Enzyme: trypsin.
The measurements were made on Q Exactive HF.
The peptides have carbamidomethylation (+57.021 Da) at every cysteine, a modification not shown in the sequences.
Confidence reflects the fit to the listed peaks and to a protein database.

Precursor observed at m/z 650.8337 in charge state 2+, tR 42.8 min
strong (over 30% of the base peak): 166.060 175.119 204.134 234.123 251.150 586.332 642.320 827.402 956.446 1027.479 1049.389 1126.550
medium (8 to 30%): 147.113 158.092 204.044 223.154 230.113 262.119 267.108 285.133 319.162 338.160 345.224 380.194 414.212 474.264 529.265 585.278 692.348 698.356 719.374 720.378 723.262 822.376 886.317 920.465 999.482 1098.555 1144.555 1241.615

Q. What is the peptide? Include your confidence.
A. REQGNIEEAVR
Estimated confidence: almost certain, 99%
Alternative assignments: -

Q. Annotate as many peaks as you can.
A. y1-NH3 (158.092), y1 (175.119), y3 (345.224), b3 (414.212), y4 (474.264), b5 (585.278), parent-NH3 2+ (642.320), b6 (698.356), b7 (827.402), b8 (956.446), a9 (999.482), b9 (1027.479), a10 (1098.555), b10 (1126.550), y10 (1144.555)

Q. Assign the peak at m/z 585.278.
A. The ion observed at m/z 585.278 is b5. It represents the first 5 residues (REQGN), charge 1+.